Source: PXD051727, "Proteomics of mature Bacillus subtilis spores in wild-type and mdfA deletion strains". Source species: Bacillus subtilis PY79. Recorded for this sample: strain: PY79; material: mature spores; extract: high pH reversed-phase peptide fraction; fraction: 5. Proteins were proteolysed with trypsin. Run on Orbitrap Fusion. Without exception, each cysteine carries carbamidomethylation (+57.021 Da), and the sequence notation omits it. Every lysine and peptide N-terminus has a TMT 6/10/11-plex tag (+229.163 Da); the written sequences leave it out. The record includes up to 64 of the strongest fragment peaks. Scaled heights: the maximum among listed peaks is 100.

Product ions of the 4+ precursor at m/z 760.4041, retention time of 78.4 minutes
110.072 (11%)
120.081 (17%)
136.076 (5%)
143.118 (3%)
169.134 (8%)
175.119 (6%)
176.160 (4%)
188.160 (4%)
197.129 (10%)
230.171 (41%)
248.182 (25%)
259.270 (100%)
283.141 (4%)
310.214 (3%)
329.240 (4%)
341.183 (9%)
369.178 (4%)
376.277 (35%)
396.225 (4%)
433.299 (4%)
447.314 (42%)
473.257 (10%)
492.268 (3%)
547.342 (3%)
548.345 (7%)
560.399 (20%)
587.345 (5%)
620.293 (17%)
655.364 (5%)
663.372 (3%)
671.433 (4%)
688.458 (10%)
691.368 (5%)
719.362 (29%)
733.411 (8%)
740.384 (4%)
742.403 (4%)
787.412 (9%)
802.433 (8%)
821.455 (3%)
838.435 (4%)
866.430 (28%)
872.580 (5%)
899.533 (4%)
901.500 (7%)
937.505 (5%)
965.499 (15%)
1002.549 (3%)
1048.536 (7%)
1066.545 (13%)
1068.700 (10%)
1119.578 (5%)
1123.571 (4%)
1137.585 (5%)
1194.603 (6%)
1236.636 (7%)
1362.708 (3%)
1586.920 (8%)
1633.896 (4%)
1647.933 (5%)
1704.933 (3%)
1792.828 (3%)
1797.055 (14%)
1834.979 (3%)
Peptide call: GADM[Oxidation]VFVTAGM[Oxidation]GGGTGTGAAPVIAQIAK, probability 0.99
Chemical formula: C126[13C]8H222N32[15N]2O41S2
Calculated mass: 3037.5982 Da
Intensity explained: 56%
Backbone bonds with an ion: 14 of 27
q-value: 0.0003
Peak labels: 120.081 is imm F; 169.134 is int(PV-CO); 197.129 is int(PV); 230.171 is whole tag; 310.214 is int(PVI); 376.277 is y1; 447.314 is y2; 473.257 is b3; 560.399 is y3; 620.293 is b4; 655.364 is b5-CH4SO; 671.433 is y4-NH3; 688.458 is y4; 691.368 is a5; 719.362 is b5; 802.433 is b6-CH4SO; 838.435 is a6; 866.430 is b6; 872.580 is y6; 901.500 is b7-CH4SO; 937.505 is a7; 965.499 is b7; 1002.549 is b8-CH4SO; 1048.536 is b8-H2O; 1066.545 is b8; 1068.700 is y8; 1119.578 is b9-H2O; 1137.585 is b9; 1194.603 is b10